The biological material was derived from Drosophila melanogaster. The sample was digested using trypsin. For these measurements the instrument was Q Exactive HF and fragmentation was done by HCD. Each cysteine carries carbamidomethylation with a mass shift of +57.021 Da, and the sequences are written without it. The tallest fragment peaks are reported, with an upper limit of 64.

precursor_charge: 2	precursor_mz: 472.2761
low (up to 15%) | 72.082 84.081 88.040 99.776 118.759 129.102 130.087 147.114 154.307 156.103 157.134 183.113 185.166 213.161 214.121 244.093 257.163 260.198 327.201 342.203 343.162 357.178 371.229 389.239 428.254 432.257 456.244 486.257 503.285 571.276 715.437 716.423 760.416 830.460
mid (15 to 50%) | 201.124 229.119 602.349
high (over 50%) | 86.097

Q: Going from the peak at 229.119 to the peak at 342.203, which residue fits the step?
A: The gap equals 113.084 and corresponds to leucine or isoleucine (L/I), which has a residue mass of 113.084.

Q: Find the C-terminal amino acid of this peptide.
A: That is lysine (K).

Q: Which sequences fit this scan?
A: LDIVNEIK
Reliability: 0.99

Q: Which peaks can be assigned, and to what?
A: 147.114 y1, 260.198 y2, 389.239 y3, 503.285 y4, 602.349 y5, 715.437 y6, 830.460 y7, 229.119 b2, 342.203 b3, 129.102 y1-18, 130.087 y1-17, 371.229 y3-18, 486.257 y4-17, 201.124 a2, 185.166 int. IV-28, 213.161 int. IV, 214.121 int. VN, 244.093 int. NE, 327.201 int. IVN, 343.162 int. VNE, 357.178 int. NEI, 456.244 int. IVNE, 72.082 immonium V, 84.081 immonium K-17, 86.097 immonium L/I, 88.040 immonium D

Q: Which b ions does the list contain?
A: b2 and b3.

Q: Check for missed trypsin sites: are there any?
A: No, none.

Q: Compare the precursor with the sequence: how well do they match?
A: Error -1.0 ppm vs. calculated m/z 472.2766.